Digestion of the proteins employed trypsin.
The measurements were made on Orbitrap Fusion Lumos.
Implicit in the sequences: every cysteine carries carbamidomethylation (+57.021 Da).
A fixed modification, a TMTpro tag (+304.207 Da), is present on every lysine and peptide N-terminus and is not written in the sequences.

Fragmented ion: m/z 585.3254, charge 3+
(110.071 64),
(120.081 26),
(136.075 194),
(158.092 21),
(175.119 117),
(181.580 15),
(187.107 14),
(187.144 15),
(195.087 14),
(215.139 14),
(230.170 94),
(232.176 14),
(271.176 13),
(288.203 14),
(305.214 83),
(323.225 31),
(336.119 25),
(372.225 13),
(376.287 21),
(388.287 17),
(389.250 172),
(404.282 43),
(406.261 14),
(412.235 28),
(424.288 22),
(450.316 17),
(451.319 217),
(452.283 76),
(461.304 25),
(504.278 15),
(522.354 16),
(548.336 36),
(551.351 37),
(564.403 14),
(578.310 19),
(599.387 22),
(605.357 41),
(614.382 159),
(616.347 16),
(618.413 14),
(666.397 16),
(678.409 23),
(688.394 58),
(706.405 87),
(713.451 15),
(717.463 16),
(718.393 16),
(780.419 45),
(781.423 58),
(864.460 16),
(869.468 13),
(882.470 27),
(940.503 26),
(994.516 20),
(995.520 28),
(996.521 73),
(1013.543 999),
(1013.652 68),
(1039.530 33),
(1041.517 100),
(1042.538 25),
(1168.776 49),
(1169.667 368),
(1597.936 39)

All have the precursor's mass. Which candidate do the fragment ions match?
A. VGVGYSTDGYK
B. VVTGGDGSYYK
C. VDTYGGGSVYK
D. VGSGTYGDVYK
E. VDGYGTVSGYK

VGSGTYGDVYK, option D.

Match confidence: firm
Peak annotations: 451.319 y1; 614.382 y2; 713.451 y3; 404.282 b1; 461.304 b2; 548.336 b3; 605.357 b4; 706.405 b5; 869.468 b6; 1041.517 b8; 688.394 b5-18; 376.287 a1; 678.409 a5; 336.119 internal YGD; 136.075 immonium Y; 305.214 tag ion